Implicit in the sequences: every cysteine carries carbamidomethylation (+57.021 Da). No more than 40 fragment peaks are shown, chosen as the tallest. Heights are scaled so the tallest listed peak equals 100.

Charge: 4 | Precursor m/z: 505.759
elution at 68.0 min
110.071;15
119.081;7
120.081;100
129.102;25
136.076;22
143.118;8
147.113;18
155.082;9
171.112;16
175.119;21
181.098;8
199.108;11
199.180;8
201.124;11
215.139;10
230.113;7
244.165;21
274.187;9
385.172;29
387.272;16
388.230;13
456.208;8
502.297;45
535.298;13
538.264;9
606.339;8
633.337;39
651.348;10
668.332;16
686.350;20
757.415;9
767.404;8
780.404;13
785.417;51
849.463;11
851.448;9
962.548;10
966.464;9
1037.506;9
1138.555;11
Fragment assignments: 175.119 [y1]; 274.187 [y2]; 387.272 [y3]; 502.297 [y4]; 633.337 [y5]; 780.404 [y6]; 851.448 [y7]; 966.464 [y8]; 1037.506 [y9]; 1138.555 [y10]; 686.350 [b6]; 785.417 [b7]; 668.332 [b6-H2O]; 767.404 [b7-H2O]; 757.415 [a7]; 171.112 [int. PT-CO]; 181.098 [int. PT-H2O]; 199.108 [int. PT]; 201.124 [int. TV]; 385.172 [int. PTAD]; 456.208 [int. PTADA]; 120.081 [imm. F]
Sequence: EGRIETVPTADAFMDLVR
Reliability: 99%
PTMs: none
Molecular formula: C87H142N24O29S
Matched intensity: 68%
Backbone bonds with an ion: 12 of 17
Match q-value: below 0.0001
Residues whose order the peaks leave open: E1-T6

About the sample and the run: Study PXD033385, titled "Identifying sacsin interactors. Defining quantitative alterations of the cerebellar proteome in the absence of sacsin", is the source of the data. The study's record names Homo sapiens and Mus musculus. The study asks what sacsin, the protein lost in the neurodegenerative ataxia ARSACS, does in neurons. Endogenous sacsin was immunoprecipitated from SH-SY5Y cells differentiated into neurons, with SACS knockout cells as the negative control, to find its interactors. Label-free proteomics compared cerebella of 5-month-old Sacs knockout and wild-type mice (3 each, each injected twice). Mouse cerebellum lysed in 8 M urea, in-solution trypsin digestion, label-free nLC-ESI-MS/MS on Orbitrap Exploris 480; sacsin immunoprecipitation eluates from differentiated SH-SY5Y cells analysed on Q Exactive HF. The sample: strain: C57BL/6; material: cerebellum; genotype: wild type; extract: whole tissue lysate (8 M urea); method: Orbitrap Exploris 480. Digestion protease: trypsin. Fragmentation was carried out by HCD.